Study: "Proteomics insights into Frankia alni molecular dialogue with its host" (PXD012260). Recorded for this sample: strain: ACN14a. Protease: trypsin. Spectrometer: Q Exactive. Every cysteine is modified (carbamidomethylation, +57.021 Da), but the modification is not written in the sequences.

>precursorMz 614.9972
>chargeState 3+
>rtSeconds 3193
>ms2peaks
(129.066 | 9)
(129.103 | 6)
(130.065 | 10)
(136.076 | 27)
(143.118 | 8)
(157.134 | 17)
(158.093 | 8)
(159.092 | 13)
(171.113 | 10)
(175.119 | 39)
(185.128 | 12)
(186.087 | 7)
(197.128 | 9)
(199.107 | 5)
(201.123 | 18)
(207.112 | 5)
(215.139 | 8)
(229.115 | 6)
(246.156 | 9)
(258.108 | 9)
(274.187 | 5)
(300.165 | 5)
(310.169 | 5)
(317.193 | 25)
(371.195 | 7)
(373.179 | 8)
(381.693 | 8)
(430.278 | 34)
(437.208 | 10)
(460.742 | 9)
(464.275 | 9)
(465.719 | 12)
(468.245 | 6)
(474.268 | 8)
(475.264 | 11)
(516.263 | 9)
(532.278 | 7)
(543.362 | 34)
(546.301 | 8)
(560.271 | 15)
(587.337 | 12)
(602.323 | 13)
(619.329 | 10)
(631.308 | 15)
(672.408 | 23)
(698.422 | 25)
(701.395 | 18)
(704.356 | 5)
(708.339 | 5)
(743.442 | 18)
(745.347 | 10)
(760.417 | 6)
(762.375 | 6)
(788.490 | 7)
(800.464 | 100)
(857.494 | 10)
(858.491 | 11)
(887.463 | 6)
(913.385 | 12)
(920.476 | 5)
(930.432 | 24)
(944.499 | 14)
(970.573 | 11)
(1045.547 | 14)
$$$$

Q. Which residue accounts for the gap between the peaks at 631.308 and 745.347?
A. The match is asparagine (N): gap 114.039, residue mass 114.043.

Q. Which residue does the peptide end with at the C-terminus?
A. Arginine, symbol R.

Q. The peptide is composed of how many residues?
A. 18 residues long.

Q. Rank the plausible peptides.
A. YPEGLANQGIGAELIAAR
Reliability: high
Alternative assignments: none close

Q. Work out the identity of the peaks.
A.
129.066 int(GA)
136.076 imm. Y
143.118 int(GL-CO)
157.134 int(LA-CO)
158.093 y1-NH3
171.113 int(GL)
175.119 y1
185.128 int(LA)
186.087 int(AN)
246.156 y2
258.108 int(GAE)
300.165 y3-NH3
317.193 y3
371.195 int(EGLA)
430.278 y4
468.245 int(PEGLA)
532.278 a5
543.362 y5
560.271 b5
631.308 b6
672.408 y6
743.442 y7
745.347 b7
800.464 y8
930.432 b9
970.573 y10

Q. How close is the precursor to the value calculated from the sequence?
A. From the calculated m/z, 614.9951, an error of +3.4 ppm follows.